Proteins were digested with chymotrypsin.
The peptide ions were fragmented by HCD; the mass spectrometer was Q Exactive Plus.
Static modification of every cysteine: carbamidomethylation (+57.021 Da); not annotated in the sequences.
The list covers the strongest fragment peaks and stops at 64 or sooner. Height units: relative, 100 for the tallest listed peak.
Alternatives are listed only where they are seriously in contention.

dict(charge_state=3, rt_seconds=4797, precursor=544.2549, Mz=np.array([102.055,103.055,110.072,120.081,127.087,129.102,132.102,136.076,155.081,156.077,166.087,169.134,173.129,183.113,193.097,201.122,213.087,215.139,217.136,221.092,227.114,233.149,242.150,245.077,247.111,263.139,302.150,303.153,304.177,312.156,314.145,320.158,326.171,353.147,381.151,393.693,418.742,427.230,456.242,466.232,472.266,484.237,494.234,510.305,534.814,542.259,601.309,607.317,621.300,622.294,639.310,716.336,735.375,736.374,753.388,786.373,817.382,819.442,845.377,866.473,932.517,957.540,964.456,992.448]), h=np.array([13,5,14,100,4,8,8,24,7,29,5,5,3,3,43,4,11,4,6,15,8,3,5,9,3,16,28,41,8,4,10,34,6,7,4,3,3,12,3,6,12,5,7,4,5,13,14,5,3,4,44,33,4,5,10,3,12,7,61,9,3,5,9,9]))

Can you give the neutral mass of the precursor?
1629.743 Da, calculated as (m/z − 1.00728) × 3.

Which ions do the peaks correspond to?
102.06,Imm-E
110.07,Imm-H
120.08,Imm-F
156.08,y(1)
173.13,int LS-CO
183.11,int LS-H2O
201.12,int LS
213.09,int PD
227.11,y(2)
245.08,int ED
304.18,b(2)
314.15,y(3)
320.16,y(6)(2+)
326.17,int PDL
393.69,y(7)(2+)
427.23,y(4)
472.27,b(4)
484.24,int PDLSA
542.26,y(5)
601.31,b(5)
621.30,y(6)-H2O
639.31,y(6)
716.34,b(6)
786.37,y(7)
817.38,a(7)
845.38,b(7)
964.46,a(8)
992.45,b(8)

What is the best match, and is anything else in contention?
RFPAEDEFPDLSAH
Probability correct: 99%

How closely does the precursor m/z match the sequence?
Error in ppm: +0.3 (calculated m/z 544.2547).

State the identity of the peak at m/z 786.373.
For m/z 786.373, the assignment is y(7): the last 7 residues (FPDLSAH), charge 1+.

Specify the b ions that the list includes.
b2, b4, b5, b6, b7 and b8.

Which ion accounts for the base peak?
The ion Imm-F accounts for m/z 120.081: the immonium ion of phenylalanine.